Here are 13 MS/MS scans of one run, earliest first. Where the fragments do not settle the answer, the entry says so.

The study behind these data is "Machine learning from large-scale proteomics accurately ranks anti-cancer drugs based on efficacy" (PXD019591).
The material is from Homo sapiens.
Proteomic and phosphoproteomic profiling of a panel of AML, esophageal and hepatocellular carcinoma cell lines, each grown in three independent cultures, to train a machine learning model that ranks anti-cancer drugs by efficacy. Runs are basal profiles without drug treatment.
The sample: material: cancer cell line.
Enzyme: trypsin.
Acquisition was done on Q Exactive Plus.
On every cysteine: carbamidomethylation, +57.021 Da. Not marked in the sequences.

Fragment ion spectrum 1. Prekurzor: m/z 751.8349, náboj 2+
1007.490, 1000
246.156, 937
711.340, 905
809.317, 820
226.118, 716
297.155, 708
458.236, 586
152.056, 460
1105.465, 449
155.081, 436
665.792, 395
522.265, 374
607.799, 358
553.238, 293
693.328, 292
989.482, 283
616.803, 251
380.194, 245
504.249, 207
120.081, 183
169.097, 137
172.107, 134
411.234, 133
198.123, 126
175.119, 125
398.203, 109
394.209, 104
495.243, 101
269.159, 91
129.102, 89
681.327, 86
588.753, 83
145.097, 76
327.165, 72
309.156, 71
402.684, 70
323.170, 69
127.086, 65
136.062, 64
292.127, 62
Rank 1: ATPGAPAQPSS[Phospho]PDAR
Reliability: probable, 85%
Other candidates: ATPGAPAQPS[Phospho]SPDAR, unlikely, 15%
Theoretical neutral mass: 1501.6562 Da
Error: -0.7 ppm
Source protein: Zinc finger and BTB domain-containing protein 7A (ZBTB7A, O95365)
Residues: 516-530
Species: Homo sapiens
Termini: one end was not made by the enzyme
Order not shown by the fragments: A1-T2, P3-G4, P6-Q8, P9-S11, P12-D13
Identified fragments for the first candidate: 1007.490 [y10-H3PO4], 246.156 [y2], 711.340 [y7-H3PO4], 809.317 [y7], 226.118 [internal QP], 297.155 [internal PAQ], 458.236 [y4], 1105.465 [y10], 155.081 [b2-H2O], 665.792 [y13++], 522.265 [internal PGAPAQ], 553.238 [y10++], 616.803 [y13-H3PO4++], 380.194 [b5-H2O], 504.249 [y10-H3PO4++], 169.097 [internal AP], 198.123 [internal QP-CO], 175.119 [y1], 398.203 [b5], 394.209 [internal PAQP], 588.753 [y11++], 145.097 [a2], 327.165 [b4], 309.156 [b4-H2O], 323.170 [internal PGAP]

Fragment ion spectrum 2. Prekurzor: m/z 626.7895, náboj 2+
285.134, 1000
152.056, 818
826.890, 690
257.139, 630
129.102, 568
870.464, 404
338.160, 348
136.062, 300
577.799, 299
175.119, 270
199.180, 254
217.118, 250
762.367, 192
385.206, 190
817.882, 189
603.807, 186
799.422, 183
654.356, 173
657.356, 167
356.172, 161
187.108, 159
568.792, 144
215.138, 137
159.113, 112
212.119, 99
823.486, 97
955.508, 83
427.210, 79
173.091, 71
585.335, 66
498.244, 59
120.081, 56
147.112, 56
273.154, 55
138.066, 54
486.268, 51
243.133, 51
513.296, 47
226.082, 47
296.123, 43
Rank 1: HFAAASGKVS[Phospho]PT
Reliability: likely, 80%
Other candidates: none of these, unlikely, 20%
Identified fragments: 285.134 [b2], 257.139 [a2], 870.464 [y10-H3PO4], 338.160 [b3-H2O], 577.799 [p-H3PO4++], 217.118 [y2], 385.206 [y4-H3PO4], 657.356 [y7-H3PO4], 356.172 [b3], 427.210 [b4], 498.244 [b5], 120.081 [immonium F], 273.154 [internal SGK]

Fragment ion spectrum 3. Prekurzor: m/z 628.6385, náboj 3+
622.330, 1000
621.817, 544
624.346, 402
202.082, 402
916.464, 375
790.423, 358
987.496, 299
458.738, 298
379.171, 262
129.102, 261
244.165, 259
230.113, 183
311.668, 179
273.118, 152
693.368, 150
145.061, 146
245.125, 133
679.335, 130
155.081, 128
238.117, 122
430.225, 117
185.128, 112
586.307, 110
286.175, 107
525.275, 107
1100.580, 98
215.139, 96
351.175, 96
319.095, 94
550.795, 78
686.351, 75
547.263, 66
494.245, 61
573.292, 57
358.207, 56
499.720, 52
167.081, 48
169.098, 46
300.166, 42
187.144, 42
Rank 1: SGGAQTLALAGS[Phospho]PAPSGHPK
Reliability: confident, 99%
Other candidates: -
Theoretical neutral mass: 1882.8938 Da
Error: -0.1 ppm
Source protein: Opioid growth factor receptor (OGFR, Q9NZT2)
Residues: 473-492
Species: Homo sapiens
Termini: one end was not made by the enzyme
Order not shown by the fragments: S1-G2, Q5-A8, L9-S12, S16-H18, P19-K20
Identified fragments: 622.330 [y6], 202.082 [b3], 916.464 [y10-H3PO4], 790.423 [y8], 987.496 [y11-H3PO4], 458.738 [y10-H3PO4++], 379.171 [internal PSGH], 129.102 [y1-H2O], 244.165 [y2], 230.113 [internal QT], 311.668 [y6++], 273.118 [b4], 693.368 [y7], 145.061 [b2], 245.125 [a4], 430.225 [y9-H3PO4++], 185.128 [internal LA], 586.307 [y13-H3PO4++], 286.175 [internal TLA], 525.275 [y5], 1100.580 [y12-H3PO4], 215.139 [internal TL], 550.795 [y12-H3PO4++], 686.351 [b8], 547.263 [internal PAPSGH], 169.098 [internal PA], 187.144 [internal TL-CO]

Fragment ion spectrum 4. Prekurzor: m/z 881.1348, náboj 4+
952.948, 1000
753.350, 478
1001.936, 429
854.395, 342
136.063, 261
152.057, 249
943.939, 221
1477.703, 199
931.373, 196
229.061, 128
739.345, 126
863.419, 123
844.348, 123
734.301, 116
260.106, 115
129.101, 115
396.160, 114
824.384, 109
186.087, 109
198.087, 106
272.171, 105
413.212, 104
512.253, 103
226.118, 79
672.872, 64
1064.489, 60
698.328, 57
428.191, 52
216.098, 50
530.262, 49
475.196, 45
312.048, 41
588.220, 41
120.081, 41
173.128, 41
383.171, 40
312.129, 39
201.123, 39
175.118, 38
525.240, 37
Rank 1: MQGTGMQGASIQGGSQPGGFS[Phospho]PGQNQVTPQDHEK
Reliability: possible, 60%
Other candidates: none of these, possible, 40%
Identified fragments: 952.948 [y18-H3PO4++], 753.350 [y6], 1001.936 [y18++], 854.395 [y7], 1477.703 [y13], 931.373 [b10-H2O], 739.345 [y13++], 844.348 [b9-H2O], 734.301 [b7], 260.106 [b2], 129.101 [y1-H2O], 186.087 [internal QG], 198.087 [internal SQ-H2O], 413.212 [y3], 226.118 [internal QP], 1064.489 [y9-NH3], 428.191 [internal GQNQ], 216.098 [internal SQ], 475.196 [b5], 588.220 [b6-H2O], 120.081 [immonium F], 173.128 [internal SI-CO], 201.123 [internal SI], 525.240 [internal PGQNQ]

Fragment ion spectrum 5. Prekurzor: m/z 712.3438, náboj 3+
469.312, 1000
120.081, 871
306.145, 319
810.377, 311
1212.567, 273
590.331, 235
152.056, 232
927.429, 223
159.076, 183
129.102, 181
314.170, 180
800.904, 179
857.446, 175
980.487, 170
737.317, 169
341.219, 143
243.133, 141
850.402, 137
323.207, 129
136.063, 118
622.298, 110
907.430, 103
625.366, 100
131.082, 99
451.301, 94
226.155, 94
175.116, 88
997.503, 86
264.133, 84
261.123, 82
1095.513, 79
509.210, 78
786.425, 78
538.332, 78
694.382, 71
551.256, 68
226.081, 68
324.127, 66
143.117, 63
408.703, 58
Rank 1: TGFLGEHGQLDGLSSS[Phospho]PPKK
Reliability: probable, 95%
Other candidates: -
Theoretical neutral mass: 2134.0096 Da
Error: -0.0 ppm
Source protein: UBX domain-containing protein 7 (UBXN7, O94888)
Residues: 255-274
Species: Homo sapiens
Termini: one end was not made by the enzyme
Order not shown by the fragments: T1-G2, L4-Q9, S14-S16, P17-K20
Identified fragments: 469.312 [y4], 120.081 [immonium F], 306.145 [b3], 810.377 [y7], 1212.567 [b12], 927.429 [b9], 159.076 [b2], 129.102 [y1-H2O], 980.487 [y9], 850.402 [y16-NH3++], 323.207 [internal PPK], 625.366 [y6-H3PO4], 131.082 [a2], 451.301 [y4-H2O], 226.155 [internal PK], 1095.513 [y10], 538.332 [y5-H3PO4]

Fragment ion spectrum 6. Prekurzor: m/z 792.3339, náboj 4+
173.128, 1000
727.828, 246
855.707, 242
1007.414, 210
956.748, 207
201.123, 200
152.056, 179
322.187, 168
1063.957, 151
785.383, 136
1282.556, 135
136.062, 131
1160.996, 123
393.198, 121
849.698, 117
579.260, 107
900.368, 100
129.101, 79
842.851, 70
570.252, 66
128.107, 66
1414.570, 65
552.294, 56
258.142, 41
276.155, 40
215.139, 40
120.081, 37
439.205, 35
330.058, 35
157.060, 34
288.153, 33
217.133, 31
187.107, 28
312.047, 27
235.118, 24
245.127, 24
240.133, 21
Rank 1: SISSEPFGHLVDDDDIS[Phospho]DQEDHRSEEK
Reliability: probable, 90%
Other candidates: -
Theoretical neutral mass: 3165.3048 Da
Error: +0.5 ppm
Source protein: EARP and GARP complex-interacting protein 1 (EIPR1, Q53HC9)
Residues: 304-330
Species: Homo sapiens
Termini: one end was not made by the enzyme
Order not shown by the fragments: S1-I2, S4-D18, Q19-D21, H22-E25
Identified fragments: 173.128 [a2], 727.828 [y12-H3PO4++], 1007.414 [b26+++], 201.123 [b2], 1063.957 [y18-H3PO4++], 785.383 [y6], 1160.996 [y20-H3PO4++], 393.198 [y6++], 579.260 [y9++], 900.368 [y15-H3PO4++], 129.101 [y1-H2O], 842.851 [y14-H3PO4++], 570.252 [y9-H2O++], 552.294 [internal PFGHL], 258.142 [y2-H2O], 276.155 [y2], 120.081 [immonium F], 439.205 [internal PFGH], 288.153 [b3], 217.133 [internal PF-CO], 245.127 [internal PF]

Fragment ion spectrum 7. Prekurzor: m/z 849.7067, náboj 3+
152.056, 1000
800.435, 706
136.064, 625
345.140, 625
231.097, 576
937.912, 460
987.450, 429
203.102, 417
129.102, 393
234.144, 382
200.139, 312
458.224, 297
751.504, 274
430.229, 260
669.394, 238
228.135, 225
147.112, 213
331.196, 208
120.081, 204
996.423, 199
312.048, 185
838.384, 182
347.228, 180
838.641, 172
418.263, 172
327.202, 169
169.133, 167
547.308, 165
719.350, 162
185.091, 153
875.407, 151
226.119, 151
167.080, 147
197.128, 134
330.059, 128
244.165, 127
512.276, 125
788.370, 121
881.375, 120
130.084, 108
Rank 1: TENLVLSSHTGFCQSS[Phospho]GDEALSK
Reliability: likely, 75%
Other candidates: TENLVLSSHTGFCQS[Phospho]SGDEALSK, unlikely, 25%
Source protein: Transcriptional regulator ATRX (ATRX, P46100)
Residues: 1230-1252
Species: Homo sapiens
Identified fragments for the first candidate: 345.140 [b3], 231.097 [b2], 203.102 [a2], 129.102 [y1-H2O], 234.144 [y2], 458.224 [b4], 430.229 [a4], 147.112 [y1], 120.081 [immonium F], 347.228 [y3], 418.263 [y4], 327.202 [internal NLV], 547.308 [y5], 719.350 [y7], 875.407 [y9-H3PO4], 788.370 [y8-H3PO4], 130.084 [y1-NH3]

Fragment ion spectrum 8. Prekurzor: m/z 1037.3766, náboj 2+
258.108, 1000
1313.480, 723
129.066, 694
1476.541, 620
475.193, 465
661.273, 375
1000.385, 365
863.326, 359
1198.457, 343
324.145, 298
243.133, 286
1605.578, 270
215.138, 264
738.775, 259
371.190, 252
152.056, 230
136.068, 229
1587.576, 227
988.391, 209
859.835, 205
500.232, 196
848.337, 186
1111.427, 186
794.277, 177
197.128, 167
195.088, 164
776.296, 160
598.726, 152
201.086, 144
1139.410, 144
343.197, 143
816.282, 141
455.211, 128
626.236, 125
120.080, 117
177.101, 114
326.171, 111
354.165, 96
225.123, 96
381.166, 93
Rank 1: GAELEYDS[Phospho]EHSDWHGFD
Reliability: confident, 99%
Other candidates: -
Theoretical neutral mass: 2072.7425 Da
Error: -1.9 ppm
Source protein: Adipose-secreted signaling protein (ADISSP, Q9GZN8)
Residues: 158-174
Species: Homo sapiens
Termini: one end was not made by the enzyme
Order not shown by the fragments: G1-A2, Y6-E9, H14-D17
Identified fragments: 258.108 [b3], 1313.480 [y11-H3PO4], 129.066 [b2], 1476.541 [y12-H3PO4], 475.193 [y4], 661.273 [y5], 1000.385 [y8], 863.326 [y7], 1198.457 [y10-H3PO4], 324.145 [internal WH], 243.133 [internal EL], 1605.578 [y13-H3PO4], 215.138 [internal EL-CO], 738.775 [y12-H3PO4++], 371.190 [b4], 988.391 [p-H3PO4++], 859.835 [y14-H3PO4++], 500.232 [b5], 848.337 [b15-H3PO4++], 1111.427 [y9-H2O], 195.088 [internal HG], 776.296 [y6], 201.086 [internal AE], 343.197 [a4], 120.080 [immonium F], 225.123 [internal EL-H2O], 381.166 [internal WHG]

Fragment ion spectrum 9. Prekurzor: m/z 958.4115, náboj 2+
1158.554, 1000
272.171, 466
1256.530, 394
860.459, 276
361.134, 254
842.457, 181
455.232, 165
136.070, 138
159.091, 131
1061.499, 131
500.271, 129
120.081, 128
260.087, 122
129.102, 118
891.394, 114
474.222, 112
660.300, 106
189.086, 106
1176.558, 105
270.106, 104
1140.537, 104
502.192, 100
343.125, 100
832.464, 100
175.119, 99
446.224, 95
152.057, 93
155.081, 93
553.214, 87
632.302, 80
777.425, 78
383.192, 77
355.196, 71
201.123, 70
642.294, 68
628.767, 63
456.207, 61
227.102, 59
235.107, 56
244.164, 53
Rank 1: TSGDIWPGLSAYDNS[Phospho]PR
Reliability: confident, 99%
Other candidates: -
Theoretical neutral mass: 1914.8149 Da
Error: -3.4 ppm
Source protein: Bcl-2-associated transcription factor 1 (BCLAF1, Q9NYF8)
Residues: 208-224
Species: Homo sapiens
Termini: one end was not made by the enzyme
Order not shown by the fragments: T1-S2, G3-D4, P7-D13, N14-S15
Identified fragments: 1158.554 [y11-H3PO4], 272.171 [y2], 1256.530 [y11], 361.134 [b4], 455.232 [y4-H3PO4], 159.091 [immonium W], 1061.499 [y10-H3PO4], 260.087 [internal SGD], 891.394 [y8-H3PO4], 474.222 [b5], 660.300 [b6], 189.086 [b2], 343.125 [b4-H2O], 175.119 [y1], 446.224 [a5], 155.081 [internal PG], 553.214 [y4], 632.302 [a6], 355.196 [internal PGLS], 201.123 [internal LS], 642.294 [b6-H2O], 628.767 [y11++], 456.207 [b5-H2O], 235.107 [internal AY]

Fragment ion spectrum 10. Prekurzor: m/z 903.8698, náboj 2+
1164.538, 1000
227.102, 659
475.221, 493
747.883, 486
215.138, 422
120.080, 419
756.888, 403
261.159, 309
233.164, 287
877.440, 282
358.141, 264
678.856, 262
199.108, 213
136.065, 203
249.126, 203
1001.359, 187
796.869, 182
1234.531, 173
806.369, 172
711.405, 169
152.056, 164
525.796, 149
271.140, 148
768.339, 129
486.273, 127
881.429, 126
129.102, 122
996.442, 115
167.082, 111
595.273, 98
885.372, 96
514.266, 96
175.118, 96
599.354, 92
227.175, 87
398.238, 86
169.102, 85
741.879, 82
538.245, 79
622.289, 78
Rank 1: KESTS[Phospho]EQMPSFPEMV
Reliability: possible, 40%
Other candidates: KES[Phospho]TSEQMPSFPEMV, unlikely, 30%; KEST[Phospho]SEQMPSFPEMV, unlikely, 15%; none of these, unlikely, 15%
Source protein: Proteasome adapter and scaffold protein ECM29 (ECPAS, Q5VYK3)
Residues: 547-561
Species: Homo sapiens
Identified fragments for the first candidate: 475.221 [y4], 120.080 [immonium F], 249.126 [y2], 1001.359 [b8], 1234.531 [b11-H3PO4], 806.369 [y7], 622.289 [y5]

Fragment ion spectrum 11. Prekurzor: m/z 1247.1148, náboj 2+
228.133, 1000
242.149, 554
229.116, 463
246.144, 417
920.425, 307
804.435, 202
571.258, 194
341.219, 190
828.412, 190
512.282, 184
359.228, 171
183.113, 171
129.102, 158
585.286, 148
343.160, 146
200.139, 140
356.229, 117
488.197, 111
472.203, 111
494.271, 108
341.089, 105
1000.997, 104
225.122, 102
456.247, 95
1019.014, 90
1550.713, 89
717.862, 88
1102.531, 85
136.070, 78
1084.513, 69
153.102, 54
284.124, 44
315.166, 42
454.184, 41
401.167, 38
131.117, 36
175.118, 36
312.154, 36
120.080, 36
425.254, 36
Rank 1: KINSS[Phospho]PNVNTTASGVEDLNIIQV
Reliability: likely, 65%
Other candidates: KINS[Phospho]SPNVNTTASGVEDLNIIQV, unlikely, 20%; none of these, unlikely, 15%
Source protein: General transcription factor II-I (GTF2I, P78347)
Residues: 827-849
Species: Homo sapiens
Identified fragments for the first candidate: 228.133 [y2-H2O], 229.116 [y2-NH3], 246.144 [y2], 920.425 [b8], 341.219 [y3-H2O], 512.282 [b5-H3PO4], 359.228 [y3], 343.160 [internal DLN], 356.229 [b3], 472.203 [internal EDLN], 456.247 [internal DLNI], 1019.014 [b20-H3PO4++], 1550.713 [b15], 315.166 [internal INS], 401.167 [internal GVED], 425.254 [b4-H2O]

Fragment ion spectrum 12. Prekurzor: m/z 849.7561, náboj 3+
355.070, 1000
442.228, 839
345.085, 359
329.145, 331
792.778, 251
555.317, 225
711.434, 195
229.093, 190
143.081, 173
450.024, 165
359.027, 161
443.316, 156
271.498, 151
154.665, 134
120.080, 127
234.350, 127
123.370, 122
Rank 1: none found

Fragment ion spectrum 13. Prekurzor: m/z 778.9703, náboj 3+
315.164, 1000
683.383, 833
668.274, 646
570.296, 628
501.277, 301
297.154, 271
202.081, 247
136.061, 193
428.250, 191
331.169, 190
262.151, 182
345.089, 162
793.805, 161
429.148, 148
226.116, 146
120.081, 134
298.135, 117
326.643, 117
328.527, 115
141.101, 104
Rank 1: NSLLAGGDDDTMS[Phospho]VIS[Phospho]GIS[Phospho]SR
Reliability: possible, 60%
Other candidates: NSLLAGGDDDT[Phospho]MSVIS[Phospho]GIS[Phospho]SR, unlikely, 15%; NSLLAGGDDDTMS[Phospho]VIS[Phospho]GISS[Phospho]R, unlikely, 10%; none of these, unlikely, 15%
Source protein: Cohesin subunit SA-2 (STAG2, Q8N3U4)
Residues: 1046-1066
Species: Homo sapiens
Identified fragments for the first candidate: 315.164 [b3], 668.274 [y6-H3PO4], 501.277 [y5-H3PO4], 297.154 [b3-H2O], 202.081 [b2], 428.250 [b4], 331.169 [y3-H3PO4], 262.151 [y2], 429.148 [y3], 298.135 [b3-NH3]